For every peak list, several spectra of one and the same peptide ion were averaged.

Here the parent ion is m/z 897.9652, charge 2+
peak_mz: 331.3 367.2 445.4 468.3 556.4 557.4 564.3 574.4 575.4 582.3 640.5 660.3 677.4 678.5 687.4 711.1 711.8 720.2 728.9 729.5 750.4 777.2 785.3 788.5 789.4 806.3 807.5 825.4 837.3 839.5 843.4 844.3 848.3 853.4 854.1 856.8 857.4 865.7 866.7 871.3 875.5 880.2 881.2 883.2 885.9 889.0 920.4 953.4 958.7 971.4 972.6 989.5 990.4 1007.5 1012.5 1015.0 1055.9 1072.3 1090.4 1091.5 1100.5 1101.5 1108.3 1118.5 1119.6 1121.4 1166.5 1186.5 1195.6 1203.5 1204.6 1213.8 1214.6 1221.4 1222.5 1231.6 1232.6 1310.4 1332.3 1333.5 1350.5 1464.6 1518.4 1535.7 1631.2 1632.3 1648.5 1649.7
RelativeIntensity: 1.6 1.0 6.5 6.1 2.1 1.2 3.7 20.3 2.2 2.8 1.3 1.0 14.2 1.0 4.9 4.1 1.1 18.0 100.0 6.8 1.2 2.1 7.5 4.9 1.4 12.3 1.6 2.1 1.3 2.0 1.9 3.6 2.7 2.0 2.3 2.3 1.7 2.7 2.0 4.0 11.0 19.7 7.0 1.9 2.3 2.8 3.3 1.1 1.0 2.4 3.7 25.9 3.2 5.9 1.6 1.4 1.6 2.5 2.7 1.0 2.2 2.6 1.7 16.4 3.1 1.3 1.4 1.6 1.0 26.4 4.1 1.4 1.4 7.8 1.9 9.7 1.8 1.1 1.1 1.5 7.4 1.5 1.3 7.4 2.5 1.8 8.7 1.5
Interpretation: Q(-17.03)NLPQLENSTIENALK (prob. 0.99)
Modifications: cyclisation to pyroglutamate on Q1; Molecular formula: C77H127N21O28; Monoisotopic mass: 1793.9159 Da; Explained intensity: 66%; Bond coverage: 11 of 15; Source protein: Probable transketolase (SPBC2G5.05, Q9URM2); Residues the ladder does not order: Q1-L3, P4-Q5, N13-A14
Matched peaks: y4 = 445.4, y5-18 = 556.4, b5 = 564.3, y5 = 574.4, y5 isotope = 575.4, b6 = 677.4, b6 isotope = 678.5, y6 = 687.4, y13(2+) = 728.9, b7 = 806.3, y8 = 875.5, precursor-18(2+) = 889.0, b8 = 920.4, y9-18 = 971.4, y9-17 = 972.6, y9 = 989.5, b9 = 1007.5, b10-18 = 1090.4, y10-18 = 1100.5, y10-17 = 1101.5, y10 = 1118.5, y10 isotope = 1119.6, b11-18 = 1203.5, b11 = 1221.4, b11 isotope = 1222.5, y11 = 1231.6, y11 isotope = 1232.6, b12 = 1350.5, b14 = 1535.7, b15 = 1648.5, b15 isotope = 1649.7

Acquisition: The sample material stems from Schizosaccharomyces pombe. How were the ions fragmented? By CID. Fragment m/z values are accurate only to about 0.5.